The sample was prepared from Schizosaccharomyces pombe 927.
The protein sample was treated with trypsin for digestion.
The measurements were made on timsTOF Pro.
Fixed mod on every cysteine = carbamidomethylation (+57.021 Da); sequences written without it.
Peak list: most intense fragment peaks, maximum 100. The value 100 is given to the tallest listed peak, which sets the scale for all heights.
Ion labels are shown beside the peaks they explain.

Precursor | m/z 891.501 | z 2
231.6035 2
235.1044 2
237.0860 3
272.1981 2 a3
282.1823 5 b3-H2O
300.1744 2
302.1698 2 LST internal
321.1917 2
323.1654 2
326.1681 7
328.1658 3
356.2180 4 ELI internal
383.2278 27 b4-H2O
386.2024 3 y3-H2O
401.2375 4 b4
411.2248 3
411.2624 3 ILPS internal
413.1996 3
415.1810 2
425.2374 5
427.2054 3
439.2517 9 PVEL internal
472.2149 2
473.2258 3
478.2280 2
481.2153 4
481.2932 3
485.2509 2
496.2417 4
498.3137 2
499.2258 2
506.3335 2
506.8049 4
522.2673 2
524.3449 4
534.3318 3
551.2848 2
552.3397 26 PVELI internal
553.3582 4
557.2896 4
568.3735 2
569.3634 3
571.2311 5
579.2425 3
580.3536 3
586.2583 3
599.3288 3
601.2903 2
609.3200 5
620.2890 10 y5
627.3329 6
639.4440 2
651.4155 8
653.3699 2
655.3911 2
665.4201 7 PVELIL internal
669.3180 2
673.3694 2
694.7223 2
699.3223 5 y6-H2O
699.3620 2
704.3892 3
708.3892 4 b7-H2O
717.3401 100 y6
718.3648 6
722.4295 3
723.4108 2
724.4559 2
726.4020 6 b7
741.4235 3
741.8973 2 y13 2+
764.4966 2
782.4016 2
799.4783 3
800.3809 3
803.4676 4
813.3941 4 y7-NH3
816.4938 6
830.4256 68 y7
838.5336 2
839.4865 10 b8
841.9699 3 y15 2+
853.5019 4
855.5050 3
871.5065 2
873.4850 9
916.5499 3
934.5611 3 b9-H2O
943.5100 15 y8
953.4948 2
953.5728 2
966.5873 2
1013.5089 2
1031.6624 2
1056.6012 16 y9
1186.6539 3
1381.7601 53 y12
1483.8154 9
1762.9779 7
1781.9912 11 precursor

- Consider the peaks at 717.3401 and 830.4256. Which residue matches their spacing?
  Observed 113.0855, residue mass 113.0841, matched to leucine or isoleucine (L/I).

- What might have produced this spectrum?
  VLSTPVELILPSEQEK (strong)

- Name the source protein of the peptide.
  3-keto-steroid reductase erg27 (erg27, O74732), residues 305 to 320.

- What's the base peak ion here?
  Peak at m/z 717.3401, assigned y6: the last 6 residues (PSEQEK), charge 1+.

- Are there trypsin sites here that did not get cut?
  No missed sites.